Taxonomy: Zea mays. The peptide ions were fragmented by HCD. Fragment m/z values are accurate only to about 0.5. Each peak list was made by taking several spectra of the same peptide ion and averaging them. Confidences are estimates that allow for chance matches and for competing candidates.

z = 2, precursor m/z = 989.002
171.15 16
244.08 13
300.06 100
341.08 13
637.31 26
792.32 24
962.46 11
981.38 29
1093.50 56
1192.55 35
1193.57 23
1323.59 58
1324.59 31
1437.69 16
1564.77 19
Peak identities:
ion	m/z
y8	792.32
y11	1093.50
y12	1192.55
y13	1323.59
y15	1564.77
b3	300.06
y10-H2O	962.46
b6-NH3	637.31
y12 iso1	1193.57
y13 iso1	1324.59
First choice: NGQIQIMVITSSGDALDSK
Estimated probability: 90%
Lower-ranked matches: n/a
Formula: C82H141N23O31S